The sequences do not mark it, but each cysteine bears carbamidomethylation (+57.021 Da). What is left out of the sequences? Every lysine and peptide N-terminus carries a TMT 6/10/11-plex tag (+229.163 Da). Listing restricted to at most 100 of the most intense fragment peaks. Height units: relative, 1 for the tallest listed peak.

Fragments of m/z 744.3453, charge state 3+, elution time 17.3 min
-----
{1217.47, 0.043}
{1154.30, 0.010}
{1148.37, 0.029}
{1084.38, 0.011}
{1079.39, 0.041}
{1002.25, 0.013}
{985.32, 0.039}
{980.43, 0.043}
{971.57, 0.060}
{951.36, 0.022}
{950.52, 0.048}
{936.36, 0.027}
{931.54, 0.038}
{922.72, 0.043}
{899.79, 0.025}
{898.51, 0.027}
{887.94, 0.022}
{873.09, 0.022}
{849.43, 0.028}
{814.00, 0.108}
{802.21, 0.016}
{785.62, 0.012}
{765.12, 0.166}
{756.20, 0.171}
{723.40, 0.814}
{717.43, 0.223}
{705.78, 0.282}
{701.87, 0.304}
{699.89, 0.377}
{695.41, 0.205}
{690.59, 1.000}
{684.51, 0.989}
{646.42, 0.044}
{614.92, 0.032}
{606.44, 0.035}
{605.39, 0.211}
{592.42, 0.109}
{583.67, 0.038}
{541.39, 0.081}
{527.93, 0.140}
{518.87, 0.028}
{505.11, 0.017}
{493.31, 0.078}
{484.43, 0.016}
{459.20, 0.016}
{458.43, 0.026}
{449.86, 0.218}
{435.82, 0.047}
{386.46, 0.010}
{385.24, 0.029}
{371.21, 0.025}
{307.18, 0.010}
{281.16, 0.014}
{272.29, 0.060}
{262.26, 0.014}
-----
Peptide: RLAAQESS[+79.9663]ETEDM[+15.9949]SVPR (leaning, 80%); or RLAAQES[+79.9663]SETEDM[+15.9949]SVPR (doubtful, 20%)
Protein match: WASH complex subunit 2A (WASHC2A, Q641Q2); Protein positions: 1047-1063; Protein's organism: Homo sapiens; Neutral mass: 2230.014 Da
Fragment ions (top candidate):
* 272.29 = y2
* 371.21 = y3
* 449.86 = b6++
* 458.43 = y4
* 493.31 = b7++
* 527.93 = b8-H3PO4++
* 592.42 = b9-H3PO4++
* 605.39 = y5
* 606.44 = y5 isotope
* 614.92 = y10-H2O++
* 756.20 = b11++
* 765.12 = b12-H3PO4++
* 814.00 = b12++
* 849.43 = y7
* 898.51 = b6
* 931.54 = b15-H3PO4++
* 950.52 = y8
* 951.36 = y8 isotope
* 971.57 = b15-H2O++
* 1079.39 = y9

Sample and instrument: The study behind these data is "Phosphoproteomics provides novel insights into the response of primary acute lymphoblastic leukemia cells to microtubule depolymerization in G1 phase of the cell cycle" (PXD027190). The sample was taken from Homo sapiens. Conditions of this sample: strain: ALL-5 primary acute lymphoblastic leukemia cells; material: cells (G1 phase, elutriated); health: acute lymphoblastic leukemia; medium: Iscove's Modified Dulbecco's Medium with supplements; extract: phosphopeptide enriched (TiO2 and Fe-NTA). Proteins were proteolysed with trypsin. The instrument used was Orbitrap Fusion Lumos. Low-resolution MS/MS; allow 0.5 m/z on fragment masses.